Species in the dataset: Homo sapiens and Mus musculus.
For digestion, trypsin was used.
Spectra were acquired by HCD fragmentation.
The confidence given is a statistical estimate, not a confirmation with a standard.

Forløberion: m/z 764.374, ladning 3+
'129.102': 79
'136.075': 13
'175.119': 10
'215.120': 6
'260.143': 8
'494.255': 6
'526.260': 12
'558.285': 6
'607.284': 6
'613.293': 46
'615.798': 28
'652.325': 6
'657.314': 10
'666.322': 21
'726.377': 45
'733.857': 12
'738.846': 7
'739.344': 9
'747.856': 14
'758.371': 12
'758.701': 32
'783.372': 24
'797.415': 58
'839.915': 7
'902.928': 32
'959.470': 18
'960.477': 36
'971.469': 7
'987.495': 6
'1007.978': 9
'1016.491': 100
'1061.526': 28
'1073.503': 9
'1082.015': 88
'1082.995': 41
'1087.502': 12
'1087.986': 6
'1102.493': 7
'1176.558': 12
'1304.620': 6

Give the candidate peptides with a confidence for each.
{"KMNISRQEQDTYALSSYTR": "99%"}

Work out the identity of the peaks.
- 136.075: immonium Y
- 175.119: y1
- 260.143: b2
- 494.255: b8²⁺
- 526.260: y4
- 558.285: b9²⁺
- 607.284: b10-NH3²⁺
- 613.293: y5
- 615.798: b10²⁺
- 657.314: b11-H2O²⁺
- 666.322: b11²⁺
- 726.377: y6
- 738.846: b12-H2O²⁺
- 739.344: b12-NH3²⁺
- 747.856: b12²⁺
- 758.371: parent-H2O³⁺
- 758.701: parent-NH3³⁺
- 783.372: b13²⁺
- 797.415: y7
- 839.915: b14²⁺
- 902.928: y15²⁺
- 959.470: y16²⁺
- 960.477: y8
- 987.495: b8
- 1007.978: y17-NH3²⁺
- 1016.491: y17²⁺
- 1061.526: y9
- 1073.503: y18-NH3²⁺
- 1082.015: y18²⁺
- 1176.558: y10
- 1304.620: y11

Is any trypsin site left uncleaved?
Yes, 2; the enzyme did not cut after K1 and R6.

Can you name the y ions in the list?
y1, y4, y5, y6, y7, y8, y9, y10, y11, y15, y16, y17 and y18.